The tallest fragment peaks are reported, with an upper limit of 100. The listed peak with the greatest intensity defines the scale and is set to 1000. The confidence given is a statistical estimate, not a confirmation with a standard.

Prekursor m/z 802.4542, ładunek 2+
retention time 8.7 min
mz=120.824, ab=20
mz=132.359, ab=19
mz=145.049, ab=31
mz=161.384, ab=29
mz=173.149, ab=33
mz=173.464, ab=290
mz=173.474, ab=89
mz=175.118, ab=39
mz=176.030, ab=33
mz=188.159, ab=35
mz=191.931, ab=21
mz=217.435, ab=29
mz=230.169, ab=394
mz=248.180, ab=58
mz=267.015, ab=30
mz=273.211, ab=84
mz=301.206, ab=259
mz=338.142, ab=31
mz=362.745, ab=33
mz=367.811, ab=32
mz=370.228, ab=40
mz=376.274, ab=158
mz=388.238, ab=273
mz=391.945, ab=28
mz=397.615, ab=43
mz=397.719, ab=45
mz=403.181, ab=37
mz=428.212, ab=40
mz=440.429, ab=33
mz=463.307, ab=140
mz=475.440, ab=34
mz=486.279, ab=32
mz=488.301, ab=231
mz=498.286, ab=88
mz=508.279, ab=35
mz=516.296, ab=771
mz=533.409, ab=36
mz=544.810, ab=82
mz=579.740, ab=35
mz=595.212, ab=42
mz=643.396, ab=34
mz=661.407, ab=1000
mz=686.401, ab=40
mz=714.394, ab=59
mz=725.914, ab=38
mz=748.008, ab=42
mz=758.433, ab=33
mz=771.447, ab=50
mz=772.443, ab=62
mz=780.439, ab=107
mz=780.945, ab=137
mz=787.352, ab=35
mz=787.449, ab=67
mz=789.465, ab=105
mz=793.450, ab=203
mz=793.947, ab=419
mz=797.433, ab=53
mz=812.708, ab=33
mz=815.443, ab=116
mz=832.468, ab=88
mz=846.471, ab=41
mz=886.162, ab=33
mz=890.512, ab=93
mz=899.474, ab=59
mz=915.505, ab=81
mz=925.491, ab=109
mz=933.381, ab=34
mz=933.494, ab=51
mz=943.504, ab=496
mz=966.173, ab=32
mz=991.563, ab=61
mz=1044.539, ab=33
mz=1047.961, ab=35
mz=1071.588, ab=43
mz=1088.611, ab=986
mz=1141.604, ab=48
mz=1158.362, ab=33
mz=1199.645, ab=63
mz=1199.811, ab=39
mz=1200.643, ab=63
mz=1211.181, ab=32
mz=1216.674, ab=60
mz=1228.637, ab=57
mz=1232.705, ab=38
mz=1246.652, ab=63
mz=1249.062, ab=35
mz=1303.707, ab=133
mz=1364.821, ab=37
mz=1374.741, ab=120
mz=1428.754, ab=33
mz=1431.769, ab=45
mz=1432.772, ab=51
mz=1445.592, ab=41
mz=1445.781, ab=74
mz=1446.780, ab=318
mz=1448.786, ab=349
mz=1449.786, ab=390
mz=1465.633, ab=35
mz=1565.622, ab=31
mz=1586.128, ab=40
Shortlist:
- [TMT6plex]-ASQPTTQPTSK[TMT6plex] | 0.99
Modified residues: a TMT 6/10/11-plex tag on the N-terminus and a TMT 6/10/11-plex tag on K11; Formula: C63[13C]8H120N16[15N]2O23; Monoisotopic mass: 1602.8983 Da; Explained intensity: 64%; Backbone bonds with an ion: 9 of 10; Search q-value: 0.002; Stretches of unproven order: P8-T9
Ion assignments: {"661.407": "y4", "1088.611": "y8", "516.296": "b3", "943.504": "b7", "793.947": "p-NH3++", "230.169": "cleaved tag", "388.238": "b2", "301.206": "b1", "488.301": "a3", "793.450": "p-H2O++", "376.274": "y1", "463.307": "y2", "1303.707": "y10", "815.443": "b6", "925.491": "b7-H2O", "789.465": "y5", "890.512": "y6", "498.286": "b3-H2O", "273.211": "a1", "544.810": "y8++", "915.505": "a7", "787.449": "a6", "1200.643": "a10", "1199.645": "y9-NH3", "772.443": "y5-NH3", "991.563": "y7", "1216.674": "y9", "714.394": "b5", "1228.637": "b10", "797.433": "b6-H2O", "771.447": "y5-H2O", "1141.604": "b9", "1071.588": "y8-NH3", "428.212": "internal-QPTT", "686.401": "a5", "370.228": "b2-H2O", "643.396": "y4-H2O"}

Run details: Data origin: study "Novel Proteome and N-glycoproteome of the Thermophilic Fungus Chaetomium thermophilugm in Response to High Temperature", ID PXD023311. Organism: Thermochaetoides thermophila. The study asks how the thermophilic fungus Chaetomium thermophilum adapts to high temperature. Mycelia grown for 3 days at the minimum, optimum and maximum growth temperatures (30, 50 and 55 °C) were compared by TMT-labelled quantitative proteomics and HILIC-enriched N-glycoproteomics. Conditions of this sample: strain: CGMCC 3.17990; material: mycelium; medium: CCM medium; time: 3 days growth; temperature: 30, 50 and 55 °C mixed in one TMT set; fraction: 6. enzyme=trypsin. The fragmentation method was HCD, and the measurements were made on Q Exactive Plus.